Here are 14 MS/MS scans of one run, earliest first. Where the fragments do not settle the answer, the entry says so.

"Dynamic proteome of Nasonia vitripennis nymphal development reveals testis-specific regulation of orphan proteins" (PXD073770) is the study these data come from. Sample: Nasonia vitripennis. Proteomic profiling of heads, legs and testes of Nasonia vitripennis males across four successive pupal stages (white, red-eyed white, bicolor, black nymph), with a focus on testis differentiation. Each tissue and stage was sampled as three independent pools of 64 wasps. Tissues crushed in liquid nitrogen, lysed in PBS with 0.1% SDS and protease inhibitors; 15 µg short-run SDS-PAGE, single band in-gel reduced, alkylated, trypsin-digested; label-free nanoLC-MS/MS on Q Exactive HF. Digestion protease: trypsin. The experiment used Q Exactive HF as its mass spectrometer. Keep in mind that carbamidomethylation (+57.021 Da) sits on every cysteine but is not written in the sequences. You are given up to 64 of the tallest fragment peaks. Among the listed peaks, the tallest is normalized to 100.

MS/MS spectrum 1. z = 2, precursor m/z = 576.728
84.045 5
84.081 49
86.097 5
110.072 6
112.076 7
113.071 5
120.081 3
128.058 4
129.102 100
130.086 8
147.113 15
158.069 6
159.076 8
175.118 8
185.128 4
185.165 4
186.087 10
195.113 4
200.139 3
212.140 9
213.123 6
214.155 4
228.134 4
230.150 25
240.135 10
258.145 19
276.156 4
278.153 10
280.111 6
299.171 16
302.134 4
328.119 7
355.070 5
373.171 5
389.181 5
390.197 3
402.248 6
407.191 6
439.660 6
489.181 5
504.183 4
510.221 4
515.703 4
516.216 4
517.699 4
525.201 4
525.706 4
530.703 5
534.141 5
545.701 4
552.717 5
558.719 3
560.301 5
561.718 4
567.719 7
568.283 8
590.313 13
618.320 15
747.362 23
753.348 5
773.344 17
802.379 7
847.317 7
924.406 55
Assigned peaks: none
ID: unknown
Neutral mass: 1151.441 Da

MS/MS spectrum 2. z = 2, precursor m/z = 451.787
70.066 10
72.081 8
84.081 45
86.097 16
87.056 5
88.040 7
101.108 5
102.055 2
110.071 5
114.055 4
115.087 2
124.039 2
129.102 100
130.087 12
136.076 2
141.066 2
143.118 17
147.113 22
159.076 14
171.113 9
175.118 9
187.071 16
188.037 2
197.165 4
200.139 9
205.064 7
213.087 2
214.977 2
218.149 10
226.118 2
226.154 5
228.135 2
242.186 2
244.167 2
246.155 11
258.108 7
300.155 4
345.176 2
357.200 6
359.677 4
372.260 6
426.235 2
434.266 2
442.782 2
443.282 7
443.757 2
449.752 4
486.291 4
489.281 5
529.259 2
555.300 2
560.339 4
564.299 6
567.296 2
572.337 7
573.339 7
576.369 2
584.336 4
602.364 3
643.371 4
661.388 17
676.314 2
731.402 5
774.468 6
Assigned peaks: y1 = 147.11 | y2 = 218.15 | y6 = 560.34 | y7 = 661.39 | y8 = 774.47 | b2 = 242.19 | y1-H2O = 129.10 | y1-NH3 = 130.09 | y2-H2O = 200.14 | y7-H2O = 643.37 | a1 = 101.11 | prec-H2O²⁺ = 442.78 | int. TATA = 345.18 | imm V = 72.08 | imm K-NH3 = 84.08 | imm L/I = 86.10
ID: KLTATAVAK (fairly high)
Calculated mass: 901.5597 Da
Cleavages seen: 5 of 8
Neutral mass: 901.559 Da

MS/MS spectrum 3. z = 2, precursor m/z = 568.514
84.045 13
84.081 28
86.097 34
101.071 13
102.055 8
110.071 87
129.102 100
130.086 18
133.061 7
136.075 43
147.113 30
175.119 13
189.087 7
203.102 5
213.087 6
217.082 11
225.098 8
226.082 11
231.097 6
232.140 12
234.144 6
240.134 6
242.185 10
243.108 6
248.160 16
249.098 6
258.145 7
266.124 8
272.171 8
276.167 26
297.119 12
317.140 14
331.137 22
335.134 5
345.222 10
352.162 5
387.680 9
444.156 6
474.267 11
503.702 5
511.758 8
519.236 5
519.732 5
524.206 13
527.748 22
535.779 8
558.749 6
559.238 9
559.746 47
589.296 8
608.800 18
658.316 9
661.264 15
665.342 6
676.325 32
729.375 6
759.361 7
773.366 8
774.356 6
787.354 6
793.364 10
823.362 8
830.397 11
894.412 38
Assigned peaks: none
ID: unknown
Neutral mass: 1135.013 Da
Some peaks fit a peptide that may have been co-isolated: QNAM[+15.9949]SDELGR/2 at m/z 568.75, with y1 = 175.12 | y2 = 232.14 | b2 = 243.11 | y3 = 345.22 | y4 = 474.27 | y5 = 589.30 | y6 = 676.33 | y7 = 823.36

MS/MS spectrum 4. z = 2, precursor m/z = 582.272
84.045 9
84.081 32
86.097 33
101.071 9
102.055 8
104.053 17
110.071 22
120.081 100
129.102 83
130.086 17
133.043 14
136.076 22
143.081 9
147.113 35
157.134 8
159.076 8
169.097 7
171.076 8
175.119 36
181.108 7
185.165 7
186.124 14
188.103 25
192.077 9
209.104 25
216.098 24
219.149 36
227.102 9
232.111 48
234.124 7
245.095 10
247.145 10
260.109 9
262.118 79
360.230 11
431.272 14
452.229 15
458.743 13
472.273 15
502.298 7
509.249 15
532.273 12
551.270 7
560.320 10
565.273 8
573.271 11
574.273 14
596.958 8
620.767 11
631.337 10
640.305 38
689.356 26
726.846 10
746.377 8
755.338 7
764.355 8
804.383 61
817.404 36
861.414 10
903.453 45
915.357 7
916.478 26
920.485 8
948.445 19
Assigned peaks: none
ID: no reliable match
Neutral mass: 1162.529 Da

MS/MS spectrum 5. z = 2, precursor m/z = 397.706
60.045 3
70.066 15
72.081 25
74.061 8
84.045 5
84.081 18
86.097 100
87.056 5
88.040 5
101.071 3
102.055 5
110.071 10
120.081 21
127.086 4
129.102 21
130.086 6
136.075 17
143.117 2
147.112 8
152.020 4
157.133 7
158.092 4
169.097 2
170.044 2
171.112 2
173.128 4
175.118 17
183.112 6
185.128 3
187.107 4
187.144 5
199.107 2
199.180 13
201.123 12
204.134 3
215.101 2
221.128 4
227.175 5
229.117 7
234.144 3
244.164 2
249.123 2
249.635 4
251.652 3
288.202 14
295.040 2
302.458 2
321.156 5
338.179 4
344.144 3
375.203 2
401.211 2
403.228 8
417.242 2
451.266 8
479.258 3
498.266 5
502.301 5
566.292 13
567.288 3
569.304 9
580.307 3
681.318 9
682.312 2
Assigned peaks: none
ID: no confident match
Neutral mass: 793.397 Da

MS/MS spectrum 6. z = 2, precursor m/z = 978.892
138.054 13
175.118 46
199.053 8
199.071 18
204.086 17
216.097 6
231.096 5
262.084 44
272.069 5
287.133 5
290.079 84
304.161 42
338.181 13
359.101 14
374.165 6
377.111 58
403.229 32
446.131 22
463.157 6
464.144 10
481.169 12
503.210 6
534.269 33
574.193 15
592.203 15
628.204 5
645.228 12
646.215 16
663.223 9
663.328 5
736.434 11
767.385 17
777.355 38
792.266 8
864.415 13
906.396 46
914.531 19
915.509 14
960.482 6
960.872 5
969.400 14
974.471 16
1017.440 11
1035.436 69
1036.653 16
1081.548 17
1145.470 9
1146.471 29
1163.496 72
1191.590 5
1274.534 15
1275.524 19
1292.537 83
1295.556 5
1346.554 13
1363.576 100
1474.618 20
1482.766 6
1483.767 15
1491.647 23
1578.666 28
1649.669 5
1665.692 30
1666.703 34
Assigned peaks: none
ID: no peptide assigned
Neutral mass: 1955.769 Da

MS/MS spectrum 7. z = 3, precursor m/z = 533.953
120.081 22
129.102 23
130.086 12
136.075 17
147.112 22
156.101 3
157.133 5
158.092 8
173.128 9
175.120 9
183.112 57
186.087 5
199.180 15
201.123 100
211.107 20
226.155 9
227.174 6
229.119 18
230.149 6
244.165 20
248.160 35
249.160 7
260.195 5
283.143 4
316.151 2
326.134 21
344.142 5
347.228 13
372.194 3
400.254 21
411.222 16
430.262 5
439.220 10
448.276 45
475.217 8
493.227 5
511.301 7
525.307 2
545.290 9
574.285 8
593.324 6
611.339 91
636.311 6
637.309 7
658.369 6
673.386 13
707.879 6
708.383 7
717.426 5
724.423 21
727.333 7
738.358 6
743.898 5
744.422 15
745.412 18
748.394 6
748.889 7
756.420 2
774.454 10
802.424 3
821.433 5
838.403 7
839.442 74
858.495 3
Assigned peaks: y1 = 147.11 | y4 = 400.25 | y7 = 717.43 | y8 = 774.45 | y14²⁺ = 707.88 | b2 = 186.09 | b7 = 727.33 | y1-H2O = 129.10 | y1-NH3 = 130.09 | a2 = 158.09 | imm F = 120.08 | y14²⁺ isotope = 708.38
ID: NACRPGAVGGFLPGVK (fairly high)
Calculated mass: 1598.8351 Da
Cleavages seen: 6 of 15
Neutral mass: 1598.837 Da
Looks chimeric with: KIVSSTGALSLDSVPK/3 at m/z 534.64, with y2 = 244.17 | y4 = 430.26 | y5 = 545.29 | b7 = 673.39 | b8 = 744.42 | y8 = 858.50

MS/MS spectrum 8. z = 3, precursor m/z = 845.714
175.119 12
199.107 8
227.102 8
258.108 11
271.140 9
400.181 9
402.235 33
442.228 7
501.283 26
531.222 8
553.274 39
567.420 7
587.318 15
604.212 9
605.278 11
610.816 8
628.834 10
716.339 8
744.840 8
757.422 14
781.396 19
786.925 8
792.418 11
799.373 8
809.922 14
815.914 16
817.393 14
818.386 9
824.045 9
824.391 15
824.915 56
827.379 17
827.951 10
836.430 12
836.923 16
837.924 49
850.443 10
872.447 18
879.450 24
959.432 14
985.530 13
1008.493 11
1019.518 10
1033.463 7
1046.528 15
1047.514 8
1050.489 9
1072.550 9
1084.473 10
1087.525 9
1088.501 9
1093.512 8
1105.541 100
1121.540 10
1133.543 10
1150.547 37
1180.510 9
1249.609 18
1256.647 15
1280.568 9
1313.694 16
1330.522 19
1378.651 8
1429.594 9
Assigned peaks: none
ID: no reliable match
Neutral mass: 2534.120 Da

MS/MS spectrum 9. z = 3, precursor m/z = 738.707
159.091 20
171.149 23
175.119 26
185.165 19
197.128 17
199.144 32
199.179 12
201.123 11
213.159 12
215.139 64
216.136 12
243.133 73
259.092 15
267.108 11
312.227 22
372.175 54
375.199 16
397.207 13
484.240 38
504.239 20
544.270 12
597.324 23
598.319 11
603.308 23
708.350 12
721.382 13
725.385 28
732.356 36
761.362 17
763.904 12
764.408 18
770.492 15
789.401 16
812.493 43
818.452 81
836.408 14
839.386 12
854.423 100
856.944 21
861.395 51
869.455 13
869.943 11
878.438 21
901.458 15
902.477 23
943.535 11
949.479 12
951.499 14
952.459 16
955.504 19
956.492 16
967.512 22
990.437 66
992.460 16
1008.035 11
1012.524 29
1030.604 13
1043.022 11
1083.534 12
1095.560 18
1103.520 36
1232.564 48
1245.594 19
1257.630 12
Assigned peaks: none
ID: no peptide assigned
Neutral mass: 2213.099 Da
Some peaks fit a peptide that may have been co-isolated: IEELEEEVEAER/2 at m/z 737.85, with y1 = 175.12 | b2 = 243.13 | b3 = 372.18 | y3 = 375.20 | y4 = 504.24 | y5 = 603.31 | y6 = 732.36 | y7 = 861.40 | y8 = 990.44 | y9 = 1103.52 | y10 = 1232.56

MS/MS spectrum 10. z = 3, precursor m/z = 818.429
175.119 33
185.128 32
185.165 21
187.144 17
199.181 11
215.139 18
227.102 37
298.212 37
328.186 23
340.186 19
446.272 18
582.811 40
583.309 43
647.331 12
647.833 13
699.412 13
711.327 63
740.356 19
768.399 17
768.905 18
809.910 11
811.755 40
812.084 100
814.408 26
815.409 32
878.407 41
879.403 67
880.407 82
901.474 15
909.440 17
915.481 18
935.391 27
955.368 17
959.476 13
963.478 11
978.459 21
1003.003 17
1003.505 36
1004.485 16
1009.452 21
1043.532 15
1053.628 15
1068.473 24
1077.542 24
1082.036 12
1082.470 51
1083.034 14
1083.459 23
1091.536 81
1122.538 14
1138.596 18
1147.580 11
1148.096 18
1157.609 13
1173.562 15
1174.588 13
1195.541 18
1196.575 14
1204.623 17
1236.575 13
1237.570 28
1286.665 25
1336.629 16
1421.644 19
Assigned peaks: none
ID: no reliable match
Neutral mass: 2452.265 Da
Some peaks fit a peptide that may have been co-isolated: RLQSLTSELEEVRGNYESALR/3 at m/z 817.42, with y1 = 175.12 | y4 = 446.27 | b6 = 699.41 | y8 = 909.44 | b10 = 1157.61 | b11 = 1286.67

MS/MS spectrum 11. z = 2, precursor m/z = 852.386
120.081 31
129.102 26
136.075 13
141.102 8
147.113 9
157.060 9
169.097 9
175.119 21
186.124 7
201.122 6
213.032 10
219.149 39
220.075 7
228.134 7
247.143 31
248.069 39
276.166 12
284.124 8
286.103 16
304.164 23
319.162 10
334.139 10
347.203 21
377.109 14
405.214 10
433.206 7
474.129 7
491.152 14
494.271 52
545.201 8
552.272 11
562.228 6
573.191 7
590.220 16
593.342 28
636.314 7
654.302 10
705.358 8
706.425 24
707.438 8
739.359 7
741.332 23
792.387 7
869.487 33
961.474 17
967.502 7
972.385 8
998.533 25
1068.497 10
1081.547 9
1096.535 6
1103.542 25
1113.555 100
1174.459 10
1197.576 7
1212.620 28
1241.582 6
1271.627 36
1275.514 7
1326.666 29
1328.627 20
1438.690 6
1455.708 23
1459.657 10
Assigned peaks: none
ID: unidentified
Neutral mass: 1702.757 Da

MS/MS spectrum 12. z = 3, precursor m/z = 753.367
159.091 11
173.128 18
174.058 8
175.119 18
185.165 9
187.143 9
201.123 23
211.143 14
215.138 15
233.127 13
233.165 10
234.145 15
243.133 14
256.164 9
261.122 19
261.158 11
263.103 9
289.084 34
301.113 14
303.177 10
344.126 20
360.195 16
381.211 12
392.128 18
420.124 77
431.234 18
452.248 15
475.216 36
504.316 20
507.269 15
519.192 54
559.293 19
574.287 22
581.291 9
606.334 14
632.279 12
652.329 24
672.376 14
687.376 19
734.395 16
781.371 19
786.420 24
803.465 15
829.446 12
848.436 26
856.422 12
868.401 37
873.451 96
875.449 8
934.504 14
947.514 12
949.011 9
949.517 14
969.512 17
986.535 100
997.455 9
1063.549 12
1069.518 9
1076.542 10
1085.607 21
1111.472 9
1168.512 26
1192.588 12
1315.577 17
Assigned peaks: none
ID: unidentified
Neutral mass: 2257.079 Da

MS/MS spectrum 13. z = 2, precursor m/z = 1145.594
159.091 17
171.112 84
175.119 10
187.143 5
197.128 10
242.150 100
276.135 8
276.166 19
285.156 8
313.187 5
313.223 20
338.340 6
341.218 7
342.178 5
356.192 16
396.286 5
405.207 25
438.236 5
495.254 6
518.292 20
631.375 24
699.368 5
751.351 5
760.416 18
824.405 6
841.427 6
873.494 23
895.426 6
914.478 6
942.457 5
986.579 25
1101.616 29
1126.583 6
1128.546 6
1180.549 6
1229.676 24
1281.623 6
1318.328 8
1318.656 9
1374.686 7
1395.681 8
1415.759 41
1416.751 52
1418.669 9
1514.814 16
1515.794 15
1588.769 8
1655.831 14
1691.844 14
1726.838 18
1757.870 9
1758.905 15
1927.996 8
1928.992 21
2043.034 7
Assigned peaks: none
ID: no reliable match
Neutral mass: 2289.173 Da

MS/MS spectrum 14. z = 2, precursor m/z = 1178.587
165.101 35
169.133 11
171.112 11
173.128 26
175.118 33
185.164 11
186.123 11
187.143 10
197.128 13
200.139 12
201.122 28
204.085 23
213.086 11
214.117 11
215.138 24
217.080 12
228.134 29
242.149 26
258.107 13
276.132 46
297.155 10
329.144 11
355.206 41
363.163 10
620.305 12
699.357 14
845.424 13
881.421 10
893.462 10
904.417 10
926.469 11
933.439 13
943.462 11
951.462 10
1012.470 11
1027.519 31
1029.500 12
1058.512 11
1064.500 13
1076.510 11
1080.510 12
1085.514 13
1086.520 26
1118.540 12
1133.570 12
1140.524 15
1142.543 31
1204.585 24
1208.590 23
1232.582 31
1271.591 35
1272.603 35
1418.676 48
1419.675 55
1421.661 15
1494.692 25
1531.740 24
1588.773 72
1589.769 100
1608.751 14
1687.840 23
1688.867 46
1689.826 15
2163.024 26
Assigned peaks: none
ID: none found
Neutral mass: 2355.159 Da
Some peaks fit a peptide that may have been co-isolated: FQSSAVM[+15.9949]ALQEASEAYLVGLFEDTNLCAIHAK/3 at m/z 1177.24, with b2 = 276.13 | y3 = 355.21 | b3 = 363.16 | b6 = 620.31 | y6 = 699.36 | b9 = 951.46 | y12 = 1418.68 | y14 = 1588.77 | y15 = 1687.84